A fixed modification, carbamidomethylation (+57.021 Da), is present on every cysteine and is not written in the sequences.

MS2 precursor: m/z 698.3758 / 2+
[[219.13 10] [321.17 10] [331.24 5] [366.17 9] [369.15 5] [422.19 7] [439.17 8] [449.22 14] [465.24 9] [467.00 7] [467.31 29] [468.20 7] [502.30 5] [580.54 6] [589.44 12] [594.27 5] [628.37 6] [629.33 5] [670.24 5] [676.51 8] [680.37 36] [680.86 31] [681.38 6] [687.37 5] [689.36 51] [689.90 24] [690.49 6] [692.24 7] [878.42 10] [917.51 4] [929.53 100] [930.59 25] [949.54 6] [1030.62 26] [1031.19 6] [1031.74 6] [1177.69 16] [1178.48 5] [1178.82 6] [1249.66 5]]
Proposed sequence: FAFTPTEGTLLAK, 99%
Modified residues: none; Chemical formula: C66H102N14O19; Calculated mass: 1394.7446 Da; Matched intensity: 59%; Stretches of unproven order: F1-A2, P5-L10, L11-A12
Matched peaks:
mz,ion
331.24,y3
929.53,y9
465.24,y9++
1030.62,y10
1177.69,y11
589.44,y11++
219.13,b2
366.17,b3
467.31,b4
1249.66,b12
449.22,b4-H2O
439.17,a4
689.36,prec-H2O++
468.20,b4 M+1
930.59,y9 M+1

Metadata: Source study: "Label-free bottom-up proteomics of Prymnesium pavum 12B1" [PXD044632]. The sample comes from Prymnesium parvum. Sample details: strain: 12B1; material: lyophilized cell pellet; extract: tryptic peptides (urea/SDS lysate). Peptides were generated by digestion with trypsin. MS/MS on Orbitrap Fusion, fragmentation by CID. Expect fragment mass errors of up to 0.5 m/z.